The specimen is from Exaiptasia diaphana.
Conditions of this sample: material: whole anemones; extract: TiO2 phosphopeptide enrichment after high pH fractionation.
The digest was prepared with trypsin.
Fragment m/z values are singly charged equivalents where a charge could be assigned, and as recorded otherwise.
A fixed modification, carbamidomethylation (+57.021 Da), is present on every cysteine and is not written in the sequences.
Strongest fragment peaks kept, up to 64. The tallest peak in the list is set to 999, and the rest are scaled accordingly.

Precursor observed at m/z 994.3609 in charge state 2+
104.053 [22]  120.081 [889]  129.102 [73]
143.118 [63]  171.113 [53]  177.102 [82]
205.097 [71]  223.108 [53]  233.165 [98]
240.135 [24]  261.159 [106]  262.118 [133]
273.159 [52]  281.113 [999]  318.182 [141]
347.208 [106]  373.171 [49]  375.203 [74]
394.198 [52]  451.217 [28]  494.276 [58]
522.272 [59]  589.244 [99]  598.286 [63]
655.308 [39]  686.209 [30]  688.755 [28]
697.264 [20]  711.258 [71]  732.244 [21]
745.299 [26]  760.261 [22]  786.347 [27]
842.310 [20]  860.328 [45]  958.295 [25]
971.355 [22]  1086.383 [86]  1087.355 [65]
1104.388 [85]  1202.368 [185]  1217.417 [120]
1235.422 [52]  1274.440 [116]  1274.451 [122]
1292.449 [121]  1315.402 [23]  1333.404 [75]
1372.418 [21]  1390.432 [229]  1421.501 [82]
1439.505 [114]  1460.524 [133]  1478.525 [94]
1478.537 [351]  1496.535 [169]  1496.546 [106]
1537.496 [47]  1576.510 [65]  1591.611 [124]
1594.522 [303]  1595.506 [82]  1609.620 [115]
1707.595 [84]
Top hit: KEDSES[Phospho]SDEDMGFGLFD
Estimated probability: 60%
Lower-ranked matches: KEDSESS[Phospho]DEDMGFGLFD - 35%
Too few site-determining ions to place the modification firmly.
Protein: Large ribosomal subunit protein P2 (A0A913Y944)
Residues: 97-113
Species: Exaiptasia diaphana
Precursor neutral mass: 1986.707 Da
Fragment annotation, taking the likeliest candidate: {"104.053": "immonium M", "120.081": "immonium F", "143.118": "internal GL-CO", "171.113": "internal GL", "177.102": "internal GF-CO", "205.097": "internal GF", "233.165": "internal LF-CO", "240.135": "b2-H2O", "261.159": "internal LF", "262.118": "internal GFG", "281.113": "y2", "318.182": "internal FGL", "373.171": "b3", "375.203": "internal GFGL", "394.198": "y3", "451.217": "y4", "589.244": "b5", "598.286": "y5", "655.308": "y6", "745.299": "b7-H3PO4", "786.347": "y7", "860.328": "b8-H3PO4", "958.295": "b8", "1087.355": "b9", "1104.388": "b10-H3PO4", "1202.368": "b10", "1235.422": "b11-H3PO4", "1292.449": "b12-H3PO4", "1315.402": "b11-H2O", "1333.404": "b11", "1372.418": "b12-H2O", "1390.432": "b12", "1439.505": "b13-H3PO4", "1496.546": "b14-H3PO4", "1537.496": "b13", "1576.510": "b14-H2O", "1594.522": "b14", "1609.620": "b15-H3PO4", "1707.595": "b15"}